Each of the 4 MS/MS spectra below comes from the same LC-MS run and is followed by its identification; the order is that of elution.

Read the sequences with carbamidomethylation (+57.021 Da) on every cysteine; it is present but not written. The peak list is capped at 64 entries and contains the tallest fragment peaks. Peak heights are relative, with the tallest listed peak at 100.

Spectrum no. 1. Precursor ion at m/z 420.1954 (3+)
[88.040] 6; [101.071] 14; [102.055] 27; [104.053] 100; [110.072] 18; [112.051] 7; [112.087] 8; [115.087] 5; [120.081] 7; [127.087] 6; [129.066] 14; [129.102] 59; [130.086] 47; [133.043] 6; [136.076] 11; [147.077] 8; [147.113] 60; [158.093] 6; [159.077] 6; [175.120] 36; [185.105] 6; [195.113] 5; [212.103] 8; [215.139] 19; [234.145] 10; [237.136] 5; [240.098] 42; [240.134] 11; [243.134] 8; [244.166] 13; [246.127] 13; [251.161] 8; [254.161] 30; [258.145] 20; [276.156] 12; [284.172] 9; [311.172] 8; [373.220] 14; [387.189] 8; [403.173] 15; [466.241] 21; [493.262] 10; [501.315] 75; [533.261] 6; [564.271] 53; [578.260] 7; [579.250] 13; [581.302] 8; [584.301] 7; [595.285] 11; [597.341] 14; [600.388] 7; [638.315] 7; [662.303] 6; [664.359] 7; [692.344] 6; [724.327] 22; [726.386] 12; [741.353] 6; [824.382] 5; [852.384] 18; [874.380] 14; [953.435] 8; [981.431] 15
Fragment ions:
147.113,y1 +K
276.156,y2 +E
533.261,y4 +EQ
662.303,y5 +E
874.380,y7 +PD
564.271,y9²⁺ +PR
129.102,y1-H2O
130.086,y1-NH3
258.145,y2-H2O
387.189,y3-NH3
466.241,internal PRPD
595.285,internal PRPDE
724.327,internal PRPDEE
88.040,imm. D
101.071,imm. Q
102.055,imm. E
104.053,imm. M
112.087,imm. R-NH3
Putative peptide: MPRPDEEQEK [99%]
Bond coverage: 6 of 9 | Residues the ladder does not order: P2-R3, P4-D5, E7-Q8

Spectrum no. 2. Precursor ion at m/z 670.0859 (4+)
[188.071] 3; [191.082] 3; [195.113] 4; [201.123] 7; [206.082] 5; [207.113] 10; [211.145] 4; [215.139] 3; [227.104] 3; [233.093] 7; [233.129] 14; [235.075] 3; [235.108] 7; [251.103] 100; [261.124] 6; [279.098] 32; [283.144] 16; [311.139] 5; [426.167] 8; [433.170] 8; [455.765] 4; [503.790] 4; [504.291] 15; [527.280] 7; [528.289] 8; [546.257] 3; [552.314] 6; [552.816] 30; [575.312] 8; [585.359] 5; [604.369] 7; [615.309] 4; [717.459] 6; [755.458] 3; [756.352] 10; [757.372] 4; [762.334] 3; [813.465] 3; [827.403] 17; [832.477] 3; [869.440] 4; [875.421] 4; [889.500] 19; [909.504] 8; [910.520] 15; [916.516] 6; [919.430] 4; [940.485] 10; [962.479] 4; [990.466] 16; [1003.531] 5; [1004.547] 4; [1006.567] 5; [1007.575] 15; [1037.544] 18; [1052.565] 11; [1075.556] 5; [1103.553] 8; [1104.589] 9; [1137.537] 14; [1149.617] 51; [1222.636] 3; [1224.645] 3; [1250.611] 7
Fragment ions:
604.369,y5
717.459,y6 +I
832.477,y7 +D
889.500,y8 +G
1052.565,y9 +Y
1149.617,y10 +P
575.312,y10²⁺
279.098,b2 +DY
426.167,b3 +F
756.352,b13-NH3²⁺
251.103,a2
433.170,internal PYGD
546.257,internal PYGDI
Putative peptide: DYFYASRPESQALPYGDISELKK [90%]
Bond coverage: 8 of 22 | Residues the ladder does not order: D1-Y2, Y4-L13, S19-K23

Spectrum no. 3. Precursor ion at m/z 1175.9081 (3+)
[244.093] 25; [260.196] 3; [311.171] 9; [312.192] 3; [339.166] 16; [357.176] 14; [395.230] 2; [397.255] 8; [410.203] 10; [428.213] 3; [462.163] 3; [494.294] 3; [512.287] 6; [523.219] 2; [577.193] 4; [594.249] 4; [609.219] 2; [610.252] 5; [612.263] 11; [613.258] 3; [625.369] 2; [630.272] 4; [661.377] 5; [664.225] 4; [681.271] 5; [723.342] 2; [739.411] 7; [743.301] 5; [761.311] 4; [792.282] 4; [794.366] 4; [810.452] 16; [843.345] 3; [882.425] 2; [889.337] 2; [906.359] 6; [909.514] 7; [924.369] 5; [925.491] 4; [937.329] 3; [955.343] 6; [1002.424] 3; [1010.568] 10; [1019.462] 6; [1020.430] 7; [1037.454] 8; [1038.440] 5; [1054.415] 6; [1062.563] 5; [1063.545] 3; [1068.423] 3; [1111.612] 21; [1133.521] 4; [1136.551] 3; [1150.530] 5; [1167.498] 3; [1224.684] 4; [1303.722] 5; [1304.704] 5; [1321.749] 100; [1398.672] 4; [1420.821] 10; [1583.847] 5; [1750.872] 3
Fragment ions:
260.196,y2 +IK
397.255,y3 +H
512.287,y4 +D
625.369,y5 +L
739.411,y6 +N
810.452,y7 +A
909.514,y8 +V
1010.568,y9 +T
1111.612,y10 +T
1224.684,y11 +I
1321.749,y12 +P
661.377,y12²⁺
1420.821,y13 +V
244.093,b2 +EN
357.176,b3 +L
428.213,b4 +A
630.272,b6 +SD
761.311,b7 +M
924.369,b8 +Y
1037.454,b9 +L
1150.530,b10 +I
1303.722,y12-H2O
1304.704,y12-NH3
339.166,b3-H2O
410.203,b4-H2O
612.263,b6-H2O
743.301,b7-H2O
906.359,b8-H2O
1019.462,b9-H2O
1020.430,b9-NH3
1133.521,b10-NH3
312.192,internal PIT
462.163,internal SQMD
523.219,internal DMYL
Putative peptide: ENLASDMYLISQMDSDQYVPITTVANLDHIK via the M+1 peak [90%]
Bond coverage: 20 of 30 | Residues the ladder does not order: E1-N2, S5-D6, S11-Y18, I30-K31

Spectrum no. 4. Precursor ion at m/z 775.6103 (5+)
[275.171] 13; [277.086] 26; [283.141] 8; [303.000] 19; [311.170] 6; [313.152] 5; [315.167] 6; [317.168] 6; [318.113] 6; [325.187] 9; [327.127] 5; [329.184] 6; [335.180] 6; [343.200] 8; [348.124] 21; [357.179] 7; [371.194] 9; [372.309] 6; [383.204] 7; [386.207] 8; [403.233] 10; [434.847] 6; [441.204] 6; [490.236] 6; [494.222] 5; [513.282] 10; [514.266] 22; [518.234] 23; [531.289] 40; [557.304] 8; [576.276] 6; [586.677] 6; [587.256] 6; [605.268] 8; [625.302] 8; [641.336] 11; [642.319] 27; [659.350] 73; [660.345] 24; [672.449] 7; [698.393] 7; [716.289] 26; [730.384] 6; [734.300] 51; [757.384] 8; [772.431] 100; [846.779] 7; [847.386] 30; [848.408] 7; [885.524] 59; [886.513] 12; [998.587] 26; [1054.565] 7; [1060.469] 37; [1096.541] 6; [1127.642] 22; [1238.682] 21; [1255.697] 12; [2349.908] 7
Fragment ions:
275.171,y2 +QK
403.233,y3 +Q
531.289,y4 +Q
659.350,y5 +Q
772.431,y6 +I
885.524,y7 +L
998.587,y8 +L
1127.642,y9 +E
1255.697,y10 +Q
277.086,b2 +M[+15.9949]E
348.124,b3 +A
518.234,b5 +GL
605.268,b6 +S
734.300,b7 +E
847.386,b8 +L
386.207,y3-NH3
513.282,y4-H2O
514.266,y4-NH3
642.319,y5-NH3
1238.682,y10-NH3
587.256,b6-H2O
716.289,b7-H2O
1060.469,b11-H2O
490.236,a5
311.170,internal QTV-H2O
315.167,internal SVQ
325.187,internal TQL-H2O
329.184,internal QTV
343.200,internal TQL
357.179,internal VQE
371.194,internal QEL
Putative peptide: M[+15.9949]EAGLSELSGSVAQTVTQLQTTLASVQELLIQQQQK [90%]
Bond coverage: 15 of 35 | Residues the ladder does not order: M1-E2, G4-L5, S9-V26, Q35-K36

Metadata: The sample under study is from Homo sapiens. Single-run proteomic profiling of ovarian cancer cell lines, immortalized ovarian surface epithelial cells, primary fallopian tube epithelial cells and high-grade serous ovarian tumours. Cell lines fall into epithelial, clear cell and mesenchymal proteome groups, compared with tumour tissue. The sample: material: cell line; strain: JHOS4. Protease for the digest: trypsin. Fragmentation mode: HCD.